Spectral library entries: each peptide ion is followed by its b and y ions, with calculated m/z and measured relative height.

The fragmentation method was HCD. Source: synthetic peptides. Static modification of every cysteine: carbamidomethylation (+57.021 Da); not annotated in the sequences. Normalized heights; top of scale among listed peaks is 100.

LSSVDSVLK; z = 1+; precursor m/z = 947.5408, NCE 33
147.113 40 y1+
201.123 27 b2+
260.197 82 y2+
288.155 17 b3+
359.265 31 y3+
387.224 21 b4+
446.297 100 y4+
502.251 40 b5+
561.324 63 y5+
589.283 37 b6+
688.351 43 b7+
747.425 26 y7+
801.435 14 b8+
834.457 22 y8+

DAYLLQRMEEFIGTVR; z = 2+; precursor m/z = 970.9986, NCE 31
175.119 19 y1+
274.187 3 y2+
350.135 16 b3+
432.257 5 y4+
463.219 10 b4+
545.341 4 y5+
576.303 5 b5+
619.322 1 y10++
683.351 2 y11++
692.409 17 y6+
739.893 2 y12++
796.435 1 y13++
821.452 10 y7+
860.462 3 b7+
877.967 1 y14++
913.485 100 y15++
950.494 9 y8+
1081.535 9 y9+
1120.546 8 b9+
1249.588 15 b10+
1396.657 4 b11+
1509.741 4 b12+
1766.878 2 b15+

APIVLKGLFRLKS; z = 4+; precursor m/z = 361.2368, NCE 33
106.050 14 y1+
169.097 9 b2+
234.145 8 y2+
282.181 6 b3+
325.703 5 y5++
354.566 2 y9+++
381.250 4 b4+
382.245 5 y6++
387.589 5 y10+++
410.756 20 y7++
425.283 5 y11+++
457.634 3 y12+++
474.803 64 y8++
503.330 9 y4+
531.345 28 y9++
580.879 17 y10++
637.421 8 y11++
650.398 36 y5+
763.482 13 y6+
820.504 100 y7+
948.599 28 y8+
1061.683 10 y9+

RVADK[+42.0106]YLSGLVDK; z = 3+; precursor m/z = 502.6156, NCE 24
147.113 4 y1+
262.140 7 y2+
306.677 22 b5++
309.676 4 y6++
361.208 6 y3+
366.219 8 y7++
388.208 11 b6++
442.241 6 b4+
444.751 7 b7++
447.750 3 y8++
474.292 4 y4+
488.267 13 b8++
531.314 27 y5+
612.346 71 b5+
618.346 100 y6+
731.430 49 y7+
775.410 73 b6+
888.494 6 b7+
894.493 14 y8+
1032.547 3 b9+

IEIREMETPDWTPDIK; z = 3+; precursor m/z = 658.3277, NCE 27
147.113 13 y1+
243.134 20 b2+
260.197 45 y2+
375.224 1 y3+
380.205 1 y6++
386.705 1 b6++
451.226 11 b7++
472.277 44 y4+
486.245 100 y8++
501.750 14 b8++
512.319 2 b4+
536.769 15 y9++
550.276 1 b9++
573.324 23 y5+
607.790 2 b10++
641.362 3 b5+
700.829 2 b11++
751.353 3 b12++
759.404 35 y6+
772.402 12 b6+
809.383 2 y13++
865.925 19 y14++
874.430 31 y7+
901.445 50 b7+
930.446 12 y15++
971.483 65 y8+
1002.492 72 b8+
1072.531 5 y9+
1214.572 11 b10+

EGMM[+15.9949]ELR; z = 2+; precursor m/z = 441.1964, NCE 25
175.119 45 y1+
187.071 7 b2+
282.644 17 y4++
288.203 73 y2+
318.112 1 b3+
348.164 51 y5++
376.675 14 y6++
417.246 100 y3+
465.147 1 b4+
564.281 48 y4+
695.321 12 y5+
752.343 11 y6+

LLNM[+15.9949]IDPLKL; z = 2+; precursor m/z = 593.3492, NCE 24
132.102 52 y1+
227.175 52 b2+
260.197 63 y2+
341.218 14 b3+
373.281 6 y3+
470.334 87 y4+
480.265 67 y8++
488.254 25 b4+
527.802 24 b9++
536.807 37 y9++
585.361 59 y5+
601.338 18 b5+
698.445 26 y6+
716.365 47 b6+
845.480 23 y7+
926.502 48 b8+
959.523 100 y8+
1072.607 11 y9+

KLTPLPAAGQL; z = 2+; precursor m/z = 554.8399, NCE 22
132.102 19 y1+
242.186 11 b2+
260.160 12 y2+
317.182 17 y3+
325.715 2 b6++
343.234 56 b3+
361.234 4 b7++
388.219 9 y4+
396.753 14 b8++
425.263 15 b9++
440.287 2 b4+
459.256 4 y5+
489.293 53 b10++
553.371 100 b5+
556.309 99 y6+
650.424 6 b6+
669.393 2 y7+
721.461 37 b7+
766.446 44 y8+
792.498 65 b8+
849.519 27 b9+
867.493 13 y9+
977.578 44 b10+

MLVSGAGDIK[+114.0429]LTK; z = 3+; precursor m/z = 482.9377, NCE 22
147.113 8 y1+
245.132 36 b2+
248.160 9 y2+
302.195 2 y4++
344.200 6 b3+
358.737 4 y5++
361.245 8 y3+
416.250 1 y6++
431.232 1 b4+
444.761 3 y7++
480.280 3 y8++
508.790 14 y9++
543.784 2 b10++
552.306 44 y10++
559.291 3 b6+
601.841 100 y11++
603.382 16 y4+
616.312 1 b7+
650.850 1 b12++
658.383 29 y12++
716.466 5 y5+
731.339 7 b8+
831.493 2 y6+
844.423 1 b9+
888.515 10 y7+
959.552 1 y8+
1016.573 6 y9+
1103.605 7 y10+

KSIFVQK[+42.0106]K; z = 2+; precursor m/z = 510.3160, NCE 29
147.113 13 y1+
216.134 12 b2+
317.218 26 y2+
329.218 8 b3+
402.753 1 y6++
437.263 3 b7++
445.277 21 y3+
446.269 2 y7++
476.287 5 b4+
544.345 27 y4+
575.355 7 b5+
691.414 59 y5+
703.414 6 b6+
804.498 44 y6+
873.519 15 b7+
891.530 100 y7+

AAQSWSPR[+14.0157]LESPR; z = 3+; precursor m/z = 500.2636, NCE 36
143.081 20 b2+
175.119 10 y1+
271.140 2 b3+
272.172 6 y2+
358.172 1 b4+
359.204 16 y3+
434.754 30 y7++
478.270 40 y8++
488.246 7 y4+
571.309 43 y9++
601.330 10 y5+
614.825 100 y10++
678.855 45 y11++
714.373 8 y12++

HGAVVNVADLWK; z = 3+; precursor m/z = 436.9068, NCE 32
147.113 10 y1+
195.088 11 b2+
232.634 3 b5++
266.125 26 b3+
289.656 2 b6++
316.674 10 y5++
333.192 32 y2+
339.190 2 b7++
365.193 100 b4+
446.276 16 y3+
464.262 41 b5+
561.303 34 y4+
578.305 58 b6+
632.340 48 y5+
677.373 5 b7+
731.409 10 y6+
845.452 6 y7+
863.437 2 b9+

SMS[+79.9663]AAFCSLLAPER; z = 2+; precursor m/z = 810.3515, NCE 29
175.119 15 y1+
219.080 12 b2+
386.078 5 b3+
401.214 100 y3+
457.115 2 b4+
472.251 70 y4+
473.245 14 y8++
528.152 8 b5+
585.336 34 y5+
698.420 17 y6+
785.452 40 y7+
945.482 78 y8+
1092.551 98 y9+
1163.588 43 y10+
1234.625 10 y11+
1401.623 5 y12+